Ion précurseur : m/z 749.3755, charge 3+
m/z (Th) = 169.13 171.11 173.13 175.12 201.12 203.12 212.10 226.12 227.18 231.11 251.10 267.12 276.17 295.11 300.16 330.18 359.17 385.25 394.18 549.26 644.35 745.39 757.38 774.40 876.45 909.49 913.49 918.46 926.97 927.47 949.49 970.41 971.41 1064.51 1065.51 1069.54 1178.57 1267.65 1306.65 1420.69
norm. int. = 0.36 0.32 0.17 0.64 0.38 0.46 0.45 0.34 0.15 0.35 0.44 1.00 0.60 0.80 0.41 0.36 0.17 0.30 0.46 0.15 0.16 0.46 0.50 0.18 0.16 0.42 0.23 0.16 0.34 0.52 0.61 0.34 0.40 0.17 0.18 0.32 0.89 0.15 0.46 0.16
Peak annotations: y1 +R (175.12) | y5 (644.35) | y6 +T (745.39) | y8 +GF (949.49) | y9 +D (1064.51) | y10 +N (1178.57) | y11 +K (1306.65) | y14 2+ +GAL (774.40) | y16 2+ +GF (876.45) | y17 2+ +T (926.97) | b2 +M[Oxidation]F (295.11) | b3 +V (394.18) | y17-NH3 2+ (918.46) | b2-CH4SO (231.11) | b3-CH4SO (330.18) | a2 (267.12) | VT-CO internal (173.13) | VT internal (201.12) | y17 2+ isotope (927.47) | y9 isotope (1065.51)
Proposed sequence: M[Oxidation]FVTGFGALKNDGFTQNNLR
Estimated probability: 99%
PTMs: oxidation on M1; Mass error: +4.3 ppm; Bonds covered: 11 of 19; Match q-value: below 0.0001; Protein's organism: Mus musculus; Stretches of unproven order: M1-F2, G5-F6, G7-L9, G13-F14, Q16-L19

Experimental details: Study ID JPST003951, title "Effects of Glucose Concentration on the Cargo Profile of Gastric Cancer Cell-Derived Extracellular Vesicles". Species of origin: Mus musculus. EVs isolated from conditioned media of GAN-KP cells; proteins analysed by LC-MS/MS on a Q Exactive and searched against SwissProt Mus musculus. Sample conditions: strain: GAN-KP gastric cancer cells; material: extracellular vesicles from conditioned medium. The protein sample was treated with trypsin for digestion. Tandem mass spectra were obtained on Q Exactive.